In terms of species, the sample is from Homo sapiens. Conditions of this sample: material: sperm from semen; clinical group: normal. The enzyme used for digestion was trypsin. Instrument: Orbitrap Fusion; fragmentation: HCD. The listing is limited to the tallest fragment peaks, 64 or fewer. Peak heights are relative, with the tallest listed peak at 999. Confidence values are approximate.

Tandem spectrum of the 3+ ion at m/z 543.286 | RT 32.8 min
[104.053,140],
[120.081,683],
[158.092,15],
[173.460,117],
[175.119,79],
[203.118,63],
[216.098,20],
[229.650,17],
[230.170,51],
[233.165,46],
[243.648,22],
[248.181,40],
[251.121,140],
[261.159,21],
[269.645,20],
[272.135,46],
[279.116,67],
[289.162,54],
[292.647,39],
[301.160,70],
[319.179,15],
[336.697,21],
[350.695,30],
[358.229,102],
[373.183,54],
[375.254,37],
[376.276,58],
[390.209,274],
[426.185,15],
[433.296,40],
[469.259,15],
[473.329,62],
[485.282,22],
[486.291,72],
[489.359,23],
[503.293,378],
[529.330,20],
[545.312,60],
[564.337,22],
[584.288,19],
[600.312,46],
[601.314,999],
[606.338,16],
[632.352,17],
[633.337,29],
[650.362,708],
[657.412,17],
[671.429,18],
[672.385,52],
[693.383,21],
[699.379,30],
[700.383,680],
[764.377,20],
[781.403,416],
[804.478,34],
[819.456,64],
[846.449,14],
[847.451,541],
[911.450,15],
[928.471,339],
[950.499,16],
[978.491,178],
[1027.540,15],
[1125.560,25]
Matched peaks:
b(3) 601.314
y(5) 650.362
immonium F 120.081
b(4) 700.383
b(5) 847.451
y(6) 781.403
y(4) 503.293
y(7) 928.471
y(3) 390.209
b(6) 978.491
internal FM-CO 251.121
immonium M 104.053
b(1) 358.229
y(1) 175.119
b(2) 486.291
internal FM 279.116
a(5) 819.456
y(3)-NH3 373.183
y(2) 289.162
a(4) 672.385
tag ion 230.170
y(2)-NH3 272.135
internal FL-CO 233.165
y(5)-NH3 633.337
b(7) 1125.560
y(4)-H2O 485.282
internal FL 261.159
y(6)-NH3 764.377
internal TN 216.098
b(3)-NH3 584.288
y(5)-H2O 632.352
a(6) 950.499
y(1)-NH3 158.092
y(7)-NH3 911.450
b(2)-NH3 469.259
internal FMF 426.185
y(8) 1027.540
Hits:
#1 (tmt)-QQDVFMFLTNR - firm
Formula: C70[13C]4H115N18[15N]O20S
Theoretical neutral mass: 1626.8391 Da
Protein match: Procollagen-lysine,2-oxoglutarate 5-dioxygenase 1 (PLOD1, Q02809)
Protein positions: 489-499
Organism: Homo sapiens
Observed mass: 1626.836 Da